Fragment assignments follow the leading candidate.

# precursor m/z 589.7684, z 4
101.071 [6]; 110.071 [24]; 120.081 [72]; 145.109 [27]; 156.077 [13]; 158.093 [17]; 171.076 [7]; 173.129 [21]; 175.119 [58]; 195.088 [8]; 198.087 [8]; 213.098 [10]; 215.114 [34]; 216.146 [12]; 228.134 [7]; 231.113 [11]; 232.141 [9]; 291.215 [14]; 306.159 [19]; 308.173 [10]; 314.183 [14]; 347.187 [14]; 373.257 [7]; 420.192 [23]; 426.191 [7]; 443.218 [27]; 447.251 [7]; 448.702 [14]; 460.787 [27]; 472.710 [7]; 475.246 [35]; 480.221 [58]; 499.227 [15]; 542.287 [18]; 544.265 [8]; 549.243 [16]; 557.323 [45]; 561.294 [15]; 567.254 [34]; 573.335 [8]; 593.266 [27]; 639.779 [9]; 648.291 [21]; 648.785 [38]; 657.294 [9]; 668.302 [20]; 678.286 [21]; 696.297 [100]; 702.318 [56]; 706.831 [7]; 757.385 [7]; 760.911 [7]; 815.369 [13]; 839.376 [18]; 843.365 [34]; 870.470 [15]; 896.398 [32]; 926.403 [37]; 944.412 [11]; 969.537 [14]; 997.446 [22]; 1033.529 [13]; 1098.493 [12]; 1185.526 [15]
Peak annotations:
  101.071 imm Q
  110.071 imm H
  120.081 imm F
  145.109 intact tag
  158.093 y1-NH3
  175.119 y1
  195.088 internal-GH
  228.134 internal-VQ
  306.159 y2
  308.173 b1
  347.187 b2-H2O
  420.192 y6++
  426.191 y3-NH3
  443.218 y3
  448.702 y7++
  480.221 b3
  499.227 y8++
  542.287 y4
  549.243 b4-H2O
  567.254 b4
  593.266 y10++
  648.291 y11-H2O++
  648.785 y11-NH3++
  657.294 y11++
  668.302 a5
  678.286 b5-H2O
  696.297 b5
  702.318 y5
  706.831 y12++
  815.369 a6
  839.376 y6
  843.365 b6
  896.398 y7
  926.403 b7-H2O
  944.412 b7
  997.446 y8
  1098.493 y9
  1185.526 y10
Candidates, best first:
1. [iTRAQ4plex]-YGDSEFTVQSTTGHC[Carbamidomethyl]VHMR (very strong, 99%)
PTMs: an iTRAQ 4-plex tag on the N-terminus and carbamidomethylation on C15
Molecular formula: C96[13C]3H150N29[15N]O33S2
Calculated monoisotopic mass: 2355.0494 Da
Precursor error: -2.1 ppm
Explained intensity: 72%
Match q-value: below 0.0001
Protein match: Heterogeneous nuclear ribonucleoprotein F (Hnrnpf, Q9Z2X1)
Protein's organism: Mus musculus
Measured neutral mass: 2355.044 Da

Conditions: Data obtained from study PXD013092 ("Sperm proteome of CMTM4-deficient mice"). Organism of origin: Mus musculus. Conditions of this sample: material: sperm; itraq mix: Cmtm4 knockout and wild type. Proteins were cut into peptides with trypsin. Acquisition instrument: Q Exactive.